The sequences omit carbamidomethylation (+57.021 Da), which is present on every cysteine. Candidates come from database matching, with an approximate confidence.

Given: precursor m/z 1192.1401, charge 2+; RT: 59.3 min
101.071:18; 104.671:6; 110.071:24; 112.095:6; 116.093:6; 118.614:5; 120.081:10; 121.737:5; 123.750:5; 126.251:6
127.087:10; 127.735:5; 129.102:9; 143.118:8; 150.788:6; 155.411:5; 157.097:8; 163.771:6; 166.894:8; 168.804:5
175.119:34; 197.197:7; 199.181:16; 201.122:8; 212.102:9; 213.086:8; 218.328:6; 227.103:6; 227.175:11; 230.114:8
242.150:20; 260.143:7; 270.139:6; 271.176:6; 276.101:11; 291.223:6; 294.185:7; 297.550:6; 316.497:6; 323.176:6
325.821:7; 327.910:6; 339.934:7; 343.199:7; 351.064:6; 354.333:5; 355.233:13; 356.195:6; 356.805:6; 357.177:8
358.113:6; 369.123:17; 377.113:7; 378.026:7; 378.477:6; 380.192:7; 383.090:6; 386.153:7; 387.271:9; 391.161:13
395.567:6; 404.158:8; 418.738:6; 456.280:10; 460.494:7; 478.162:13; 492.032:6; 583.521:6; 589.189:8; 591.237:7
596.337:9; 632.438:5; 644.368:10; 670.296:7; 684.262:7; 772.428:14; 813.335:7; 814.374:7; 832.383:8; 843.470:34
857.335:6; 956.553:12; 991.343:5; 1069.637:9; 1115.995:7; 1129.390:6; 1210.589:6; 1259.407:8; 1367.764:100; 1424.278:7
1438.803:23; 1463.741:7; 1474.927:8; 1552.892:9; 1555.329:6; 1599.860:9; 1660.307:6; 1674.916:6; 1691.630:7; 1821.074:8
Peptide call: [Carbamyl]-LLQTMSDLAPSNLLAQQEVLR
ID confidence: 99%
Modified residues: carbamylation on the N-terminus
Theoretical neutral mass: 2382.2577 Da
Precursor error: +3.3 ppm
Share of listed intensity explained: 34%
Bonds covered: 11 of 20
Protein: Rho family-interacting cell polarization regulator 2 (RIPOR2, Q9Y4F9)
Organism: Homo sapiens
Precursor neutral mass: 2382.266 Da
Stretches of unproven order: L2-D7, P10-N12, Q17-E18, V19-L20
Annotated peaks: y(1) 175.119, y(3) 387.271, y(5) 644.368, y(6) 772.428, y(7) 843.470, y(8) 956.553, y(9) 1069.637, y(12) 1367.764, y(13) 1438.803, b(1) 157.097, b(7) 832.383, y(2)-17 271.176, b(7)-18 814.374, a(1) 129.102, int. LQT 343.199, int. QEV 357.177, int. PSNLLA 596.337, immonium Q 101.071

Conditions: Organism(s): Homo sapiens. Recorded for this sample: clinical group: histologically normal; time: adult; material: CD4+ T cells; extract: SDS-PAGE gel protein fractionation; method: gel fractionation, LTQ Orbitrap Velos; fraction: 37. Cleavage enzyme: trypsin. For these spectra the fragmentation method was HCD.